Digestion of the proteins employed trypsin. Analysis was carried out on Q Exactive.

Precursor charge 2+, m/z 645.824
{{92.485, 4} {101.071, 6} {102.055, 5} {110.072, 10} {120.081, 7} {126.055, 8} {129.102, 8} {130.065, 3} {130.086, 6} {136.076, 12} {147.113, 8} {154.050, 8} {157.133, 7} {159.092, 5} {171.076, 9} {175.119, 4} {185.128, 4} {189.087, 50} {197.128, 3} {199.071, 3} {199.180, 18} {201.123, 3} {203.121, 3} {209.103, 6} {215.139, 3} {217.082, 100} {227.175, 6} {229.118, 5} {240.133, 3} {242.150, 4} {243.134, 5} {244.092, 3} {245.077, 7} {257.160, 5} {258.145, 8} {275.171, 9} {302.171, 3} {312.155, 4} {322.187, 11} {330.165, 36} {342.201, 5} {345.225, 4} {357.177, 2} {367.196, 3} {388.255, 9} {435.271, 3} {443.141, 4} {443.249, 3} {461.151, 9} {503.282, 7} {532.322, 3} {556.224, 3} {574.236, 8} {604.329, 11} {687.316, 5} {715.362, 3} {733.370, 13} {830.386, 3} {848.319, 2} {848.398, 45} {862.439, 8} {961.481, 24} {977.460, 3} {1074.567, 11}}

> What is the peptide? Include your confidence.
- SELLDETDLQK, probability 0.99

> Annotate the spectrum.
217.082: b2
189.087: a2
848.398: y7
330.165: b3
961.481: y8
199.180: int(LL-CO)
733.370: y6
604.329: y5
1074.567: y9
388.255: y3
275.171: y2
461.151: int(DETD)
129.102: y1-H2O
147.113: y1
258.145: y2-NH3
503.282: y4
245.077: int(DE)
101.071: Imm-Q
130.086: y1-NH3
227.175: int(LL)
257.160: y2-H2O
229.118: int(LD)
102.055: Imm-E
687.316: b6
342.201: int(LLD)
243.134: int(EL)
312.155: b3-H2O
242.150: int(LQ)
830.386: y7-H2O
199.071: b2-H2O
201.123: int(LD-CO)
715.362: y6-H2O
215.139: int(EL-CO)
443.249: b4
302.171: a3
357.177: int(DLQ)

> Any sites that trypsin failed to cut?
Zero.

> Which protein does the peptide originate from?
Desmoplakin a (LOC127373778, A0A8C4HWH1), residues 2071 to 2081.

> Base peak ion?
m/z 217.082 = b2; the first 2 residues (SE), charge 1+.